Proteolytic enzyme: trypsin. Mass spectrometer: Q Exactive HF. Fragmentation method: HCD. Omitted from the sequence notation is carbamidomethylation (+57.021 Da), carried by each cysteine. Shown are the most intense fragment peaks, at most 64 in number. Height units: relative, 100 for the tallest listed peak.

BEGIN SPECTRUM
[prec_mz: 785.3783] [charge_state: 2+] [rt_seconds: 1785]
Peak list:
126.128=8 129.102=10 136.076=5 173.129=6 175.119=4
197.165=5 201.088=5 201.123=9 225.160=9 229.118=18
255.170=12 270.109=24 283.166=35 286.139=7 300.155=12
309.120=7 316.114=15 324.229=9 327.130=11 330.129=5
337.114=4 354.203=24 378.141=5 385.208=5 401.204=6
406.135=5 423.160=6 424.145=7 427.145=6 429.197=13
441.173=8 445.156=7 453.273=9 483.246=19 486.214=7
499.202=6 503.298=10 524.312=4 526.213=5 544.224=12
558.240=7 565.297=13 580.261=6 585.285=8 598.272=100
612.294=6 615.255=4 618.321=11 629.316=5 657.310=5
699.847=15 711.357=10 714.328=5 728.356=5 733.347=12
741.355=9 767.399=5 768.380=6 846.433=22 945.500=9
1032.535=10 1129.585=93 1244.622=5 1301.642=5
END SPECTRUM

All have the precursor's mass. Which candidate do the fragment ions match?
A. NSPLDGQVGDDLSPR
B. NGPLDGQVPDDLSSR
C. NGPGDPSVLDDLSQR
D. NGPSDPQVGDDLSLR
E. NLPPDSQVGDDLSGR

Answer: C, NGPGDPSVLDDLSQR. Count of matched b and y ions: 2 for A, 4 for B, 14 for C, 4 for D and 2 for E.

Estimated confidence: 99%
Fragment matches:
| m/z | ion |
|---|---|
| 1129.59 | y10 |
| 270.11 | internal-PGD |
| 846.43 | y7 |
| 699.85 | y13²⁺ |
| 565.30 | y10²⁺ |
| 733.35 | y6 |
| 618.32 | y5 |
| 327.13 | internal-GPGD |
| 503.30 | y4 |
| 1032.54 | y9 |
| 945.50 | y8 |
| 441.17 | b5 |
| 424.15 | b5-NH3 |
| 309.12 | b4-NH3 |
| 423.16 | b5-H2O |
| 1301.64 | y12 |
| 1244.62 | y11 |
| 728.36 | y14²⁺ |
| 175.12 | y1 |